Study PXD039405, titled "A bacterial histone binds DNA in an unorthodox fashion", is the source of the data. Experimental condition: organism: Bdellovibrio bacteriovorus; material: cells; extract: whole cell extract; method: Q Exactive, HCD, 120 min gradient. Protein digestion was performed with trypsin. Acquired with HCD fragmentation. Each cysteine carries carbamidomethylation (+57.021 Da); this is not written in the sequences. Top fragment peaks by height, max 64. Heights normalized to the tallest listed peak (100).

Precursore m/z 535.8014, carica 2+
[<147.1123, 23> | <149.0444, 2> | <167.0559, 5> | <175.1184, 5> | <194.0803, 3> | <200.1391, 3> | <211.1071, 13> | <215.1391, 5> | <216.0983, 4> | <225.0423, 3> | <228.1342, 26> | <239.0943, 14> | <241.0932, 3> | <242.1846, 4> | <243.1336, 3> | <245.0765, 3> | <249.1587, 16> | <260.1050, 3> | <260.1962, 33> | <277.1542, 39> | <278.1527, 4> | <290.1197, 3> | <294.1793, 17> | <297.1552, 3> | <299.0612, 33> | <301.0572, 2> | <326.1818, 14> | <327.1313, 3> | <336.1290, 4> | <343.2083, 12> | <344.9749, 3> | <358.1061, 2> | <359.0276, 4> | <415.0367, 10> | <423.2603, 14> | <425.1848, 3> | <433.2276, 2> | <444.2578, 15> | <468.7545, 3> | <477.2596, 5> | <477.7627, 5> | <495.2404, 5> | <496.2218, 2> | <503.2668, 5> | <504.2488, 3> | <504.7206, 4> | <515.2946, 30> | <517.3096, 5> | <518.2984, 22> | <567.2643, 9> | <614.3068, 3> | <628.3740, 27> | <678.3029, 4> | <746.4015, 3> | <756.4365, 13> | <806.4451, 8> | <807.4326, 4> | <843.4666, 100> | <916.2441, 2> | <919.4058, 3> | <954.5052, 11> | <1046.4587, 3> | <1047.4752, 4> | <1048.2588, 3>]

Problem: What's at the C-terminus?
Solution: Arginine, R.

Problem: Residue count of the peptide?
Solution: Residue count: 10.

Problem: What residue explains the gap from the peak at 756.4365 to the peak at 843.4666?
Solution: Gap: 87.0301 | Match: serine (S) | Residue mass: 87.0320

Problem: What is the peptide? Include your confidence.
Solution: {"VQSQLATPAR": "99%"}

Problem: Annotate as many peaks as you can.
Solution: y1 175.1184, y3 343.2083, y4 444.2578, y5 515.2946, y6 628.3740, y7 756.4365, y8 843.4666, b2 228.1342, y3-NH3 326.1818, y9-NH3 954.5052, y9-H2O^2 477.2596, b2-NH3 211.1071, b3-H2O 297.1552, b8-H2O 807.4326, a2 200.1391, internal QS 216.0983, y9-H2O^2 iso1 477.7627

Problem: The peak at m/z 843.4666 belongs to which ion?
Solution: For m/z 843.4666, the assignment is y8: the last 8 residues (SQLATPAR), charge 1+.

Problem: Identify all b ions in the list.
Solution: b2.

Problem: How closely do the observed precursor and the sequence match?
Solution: Error in ppm: +0.2 (calculated m/z 535.8013).